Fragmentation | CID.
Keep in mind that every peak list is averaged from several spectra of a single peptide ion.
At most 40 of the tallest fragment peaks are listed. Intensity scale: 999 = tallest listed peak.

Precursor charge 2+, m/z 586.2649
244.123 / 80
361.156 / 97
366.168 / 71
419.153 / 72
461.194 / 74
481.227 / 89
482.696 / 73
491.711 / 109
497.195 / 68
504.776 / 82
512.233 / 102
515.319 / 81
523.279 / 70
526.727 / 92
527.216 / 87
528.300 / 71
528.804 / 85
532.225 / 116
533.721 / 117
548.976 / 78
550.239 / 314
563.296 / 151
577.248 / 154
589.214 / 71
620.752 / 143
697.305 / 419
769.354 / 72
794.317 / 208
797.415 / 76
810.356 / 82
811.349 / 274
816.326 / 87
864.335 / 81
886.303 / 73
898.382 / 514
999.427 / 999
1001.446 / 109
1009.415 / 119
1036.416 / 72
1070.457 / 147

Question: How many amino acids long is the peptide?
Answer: Residues: 11.

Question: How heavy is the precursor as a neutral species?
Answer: 1170.515 Da, obtained as 2 × (m/z − 1.00728).

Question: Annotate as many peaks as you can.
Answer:
  550.24 y5
  697.31 y6 +F
  811.35 y7 +N
  898.38 y8 +S
  999.43 y9 +T
  1070.46 y10 +A
  244.12 y2-NH3
  532.23 y5-H2O
  794.32 y7-NH3
  526.73 y10-H2O²⁺
  527.22 y10-NH3²⁺
  577.25 prec-H2O²⁺

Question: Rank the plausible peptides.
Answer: TATSNFSDSNK
Estimated probability: 0.99
Lower-ranked matches: -

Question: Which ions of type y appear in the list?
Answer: y5, y6, y7, y8, y9 and y10.